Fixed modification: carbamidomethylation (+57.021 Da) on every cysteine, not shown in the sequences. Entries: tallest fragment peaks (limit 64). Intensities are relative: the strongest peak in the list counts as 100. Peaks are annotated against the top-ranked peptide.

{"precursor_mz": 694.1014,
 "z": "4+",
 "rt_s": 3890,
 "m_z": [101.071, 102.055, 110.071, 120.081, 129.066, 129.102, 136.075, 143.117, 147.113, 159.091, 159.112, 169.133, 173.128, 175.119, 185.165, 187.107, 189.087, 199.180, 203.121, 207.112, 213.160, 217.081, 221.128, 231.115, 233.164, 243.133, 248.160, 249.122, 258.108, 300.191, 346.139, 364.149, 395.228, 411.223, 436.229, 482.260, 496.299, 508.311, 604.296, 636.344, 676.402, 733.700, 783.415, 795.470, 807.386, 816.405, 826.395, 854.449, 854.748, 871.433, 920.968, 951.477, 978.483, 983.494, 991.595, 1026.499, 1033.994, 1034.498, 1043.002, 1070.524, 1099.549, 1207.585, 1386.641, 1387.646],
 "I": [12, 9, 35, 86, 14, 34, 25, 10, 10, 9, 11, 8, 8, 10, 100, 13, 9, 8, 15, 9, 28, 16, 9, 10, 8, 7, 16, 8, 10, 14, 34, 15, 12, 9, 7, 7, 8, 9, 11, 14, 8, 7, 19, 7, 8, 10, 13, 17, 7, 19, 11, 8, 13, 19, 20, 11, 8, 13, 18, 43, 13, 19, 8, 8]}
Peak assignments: none made
Proposed sequence: no confident match
Observed mass: 2772.376 Da

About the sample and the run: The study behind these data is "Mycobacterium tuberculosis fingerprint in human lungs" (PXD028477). Species listed for the study: Homo sapiens and Mycobacterium tuberculosis H37Rv. Sample details: material: exhaled breath condensate; extract: total protein, trypsin digest. Proteolysis was carried out with trypsin. The mass spectrometer was Q Exactive HF-X.